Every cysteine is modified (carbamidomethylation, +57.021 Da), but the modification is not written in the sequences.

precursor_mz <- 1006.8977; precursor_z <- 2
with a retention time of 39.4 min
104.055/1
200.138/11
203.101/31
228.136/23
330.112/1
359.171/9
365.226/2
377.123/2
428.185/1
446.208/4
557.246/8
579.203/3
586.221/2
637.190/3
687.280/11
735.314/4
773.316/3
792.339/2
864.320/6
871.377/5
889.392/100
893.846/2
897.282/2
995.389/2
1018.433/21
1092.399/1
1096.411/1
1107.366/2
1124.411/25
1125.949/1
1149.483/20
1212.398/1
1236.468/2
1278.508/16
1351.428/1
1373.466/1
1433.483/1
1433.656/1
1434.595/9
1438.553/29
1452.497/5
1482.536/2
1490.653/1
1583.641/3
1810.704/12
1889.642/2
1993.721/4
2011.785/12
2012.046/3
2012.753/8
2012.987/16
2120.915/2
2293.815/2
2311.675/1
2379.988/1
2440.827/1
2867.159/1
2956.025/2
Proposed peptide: NIMSECEMEPGRCDTPS (99%)
Modifications: only the fixed ones | Chemical formula: C77H125N23O32S4 | Theoretical neutral mass: 2011.7744 Da | Intensity explained: 76% | Bonds covered: 12 of 16 | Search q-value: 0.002 | Species: Gossypium hirsutum | Observed mass: 2011.781 Da | Peptide ends: one end was not made by the enzyme | Residues the ladder does not order: N1-I2, C13-T15, P16-S17
Annotated peaks:
- y2, 203.10
- y5, 579.20
- y6, 735.31
- y7, 792.34
- y8, 889.39
- y9, 1018.43
- y10, 1149.48
- y11, 1278.51
- y12, 1438.55
- b2, 228.14
- b3, 359.17
- b4, 446.21
- b7, 864.32
- b8, 995.39
- b9, 1124.41
- b12, 1434.60
- b15, 1810.70
- y8-H2O, 871.38
- b5-H2O, 557.25
- b9-NH3, 1107.37
- a2, 200.14
- a9, 1096.41
- immonium M, 104.06

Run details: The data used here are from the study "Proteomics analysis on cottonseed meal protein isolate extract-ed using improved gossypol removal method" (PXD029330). The analysed material came from Gossypium hirsutum. Conditions of this sample: material: cottonseed meal protein isolate; treatment: gossypol removal (phosphoric acid in ethanol). Protease for the digest: trypsin. Data were collected on TripleTOF 6600.